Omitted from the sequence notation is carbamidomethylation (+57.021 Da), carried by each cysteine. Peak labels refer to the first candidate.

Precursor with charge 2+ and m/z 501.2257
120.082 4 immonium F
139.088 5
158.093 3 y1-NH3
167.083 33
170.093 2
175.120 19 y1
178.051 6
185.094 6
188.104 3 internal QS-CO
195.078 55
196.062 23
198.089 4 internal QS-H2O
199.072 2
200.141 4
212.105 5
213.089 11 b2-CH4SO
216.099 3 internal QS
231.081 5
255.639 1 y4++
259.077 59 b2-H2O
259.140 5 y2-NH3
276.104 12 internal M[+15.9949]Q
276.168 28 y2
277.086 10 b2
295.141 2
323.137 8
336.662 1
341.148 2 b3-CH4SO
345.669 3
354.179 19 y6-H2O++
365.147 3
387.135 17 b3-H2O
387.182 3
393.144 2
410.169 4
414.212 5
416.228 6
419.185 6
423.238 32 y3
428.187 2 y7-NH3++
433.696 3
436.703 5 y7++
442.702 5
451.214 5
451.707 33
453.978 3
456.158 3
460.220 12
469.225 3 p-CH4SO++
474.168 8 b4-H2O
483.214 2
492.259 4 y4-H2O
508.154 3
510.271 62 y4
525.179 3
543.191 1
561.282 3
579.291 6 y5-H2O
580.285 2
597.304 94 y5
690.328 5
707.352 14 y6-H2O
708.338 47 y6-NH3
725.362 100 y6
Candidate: EM[+15.9949]QSSFTR, 0.99
Modifications: oxidation on M2
Calculated mass: 1000.4284 Da
Taxon: Homo sapiens
Precursor neutral mass: 1000.437 Da
Order not fixed by the main ion series: none

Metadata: Species of origin: Homo sapiens. The protease used was trypsin. Fragmented using HCD.